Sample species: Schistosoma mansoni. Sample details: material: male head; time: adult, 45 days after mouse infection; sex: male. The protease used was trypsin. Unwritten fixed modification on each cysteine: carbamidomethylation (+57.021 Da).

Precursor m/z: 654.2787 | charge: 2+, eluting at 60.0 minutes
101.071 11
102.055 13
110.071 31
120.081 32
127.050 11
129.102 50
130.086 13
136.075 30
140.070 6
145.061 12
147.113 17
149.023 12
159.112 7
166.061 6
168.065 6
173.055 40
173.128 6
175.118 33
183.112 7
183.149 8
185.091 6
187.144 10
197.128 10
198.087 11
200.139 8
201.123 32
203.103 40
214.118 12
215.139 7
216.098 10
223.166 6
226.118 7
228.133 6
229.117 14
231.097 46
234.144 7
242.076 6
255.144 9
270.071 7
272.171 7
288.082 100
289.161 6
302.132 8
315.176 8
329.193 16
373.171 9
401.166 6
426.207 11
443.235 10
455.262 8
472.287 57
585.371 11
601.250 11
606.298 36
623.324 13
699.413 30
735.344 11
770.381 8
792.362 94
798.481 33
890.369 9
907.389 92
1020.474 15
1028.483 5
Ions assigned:
y1 +R	175.12
y2 +P	272.17
y3 +G	329.19
y4 +N	443.24
y5 +Y	606.30
y6 +E	735.34
y7 +G	792.36
y8 +D	907.39
y9 +L	1020.47
b2 +N(deam)G	173.06
b3 +D	288.08
b4 +L	401.17
y2-NH3	255.14
y4-NH3	426.21
y8-NH3	890.37
b3-H2O	270.07
a2	145.06
a4	373.17
int DL-CO	201.12
int DL	229.12
imm(E)	102.06
imm(Y)	136.08
Top hit: N(deam)GDLDGEYNGPR (high, 98%)
Mods: deamidation on N1; Calculated monoisotopic mass: 1306.5426 Da; Intensity explained: 50%; Cleavages seen: 10 of 11; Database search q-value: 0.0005; Precursor neutral mass: 1306.543 Da; Residues whose order the peaks leave open: N1-G2